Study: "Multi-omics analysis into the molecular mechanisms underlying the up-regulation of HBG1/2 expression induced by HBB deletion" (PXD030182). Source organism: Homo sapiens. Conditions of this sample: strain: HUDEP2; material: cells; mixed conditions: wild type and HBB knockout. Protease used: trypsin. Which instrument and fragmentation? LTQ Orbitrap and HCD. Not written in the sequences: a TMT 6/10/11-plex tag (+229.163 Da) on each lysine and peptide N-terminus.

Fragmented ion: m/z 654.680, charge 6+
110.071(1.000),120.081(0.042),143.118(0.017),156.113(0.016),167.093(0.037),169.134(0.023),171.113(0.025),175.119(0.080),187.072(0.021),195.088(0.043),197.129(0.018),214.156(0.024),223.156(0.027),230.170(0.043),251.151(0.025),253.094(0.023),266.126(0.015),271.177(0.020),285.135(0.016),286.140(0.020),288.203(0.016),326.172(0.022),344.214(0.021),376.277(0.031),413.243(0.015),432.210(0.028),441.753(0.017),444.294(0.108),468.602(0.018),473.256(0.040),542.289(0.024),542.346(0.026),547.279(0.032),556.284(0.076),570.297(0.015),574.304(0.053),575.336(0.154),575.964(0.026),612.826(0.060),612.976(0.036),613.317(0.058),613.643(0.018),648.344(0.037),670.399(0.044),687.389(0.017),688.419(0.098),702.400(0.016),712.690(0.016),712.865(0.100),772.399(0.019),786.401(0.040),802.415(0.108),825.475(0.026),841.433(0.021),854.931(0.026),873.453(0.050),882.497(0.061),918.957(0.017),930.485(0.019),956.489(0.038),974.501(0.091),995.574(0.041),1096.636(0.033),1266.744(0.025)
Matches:
1. NETLDATHLAEFHQIEGVVADHGLTLGHLMGVLR [99%]
Elemental formula: C170[13C]4H277N48[15N]O52S | Intensity explained: 86% | Bonds covered: 25 of 33 | Protein's organism: Homo sapiens | Stretches of unproven order: I15-G17, V18-D21, G23-L24, T25-L26, G31-V32
Peaks accounted for: immonium H = 110.071; y5 = 575.336; y4 = 444.294; b5 = 802.415; b11^2 = 712.865; y6 = 688.419; b7 = 974.501; y1 = 175.119; b8^2 = 556.284; y8 = 882.497; b9^2 = 612.826; b3 = 574.304; b6 = 873.453; cleaved tag = 230.170; HG internal = 195.088; immonium F = 120.081; b2 = 473.256; b12^2 = 786.401; b7-H2O = 956.489; HG-CO internal = 167.093; b10^2 = 648.344; b14^3 = 612.976; y10 = 1096.636; b8-H2O^2 = 547.279; HL-CO internal = 223.156; y7 = 825.475; b13^2 = 854.931; y12 = 1266.744; VA internal = 171.113; HL internal = 251.151; DH internal = 253.094; DA internal = 187.072; b1 = 344.214; EGV internal = 286.140; y2-NH3 = 271.177; y13^3 = 468.602; y8^2 = 441.753; b4 = 687.389; b14^2 = 918.957; VA-CO internal = 143.118; y13^2 = 702.400; b17^3 = 712.690; y2 = 288.203; FH internal = 285.135; HQ internal = 266.126; y7^2 = 413.243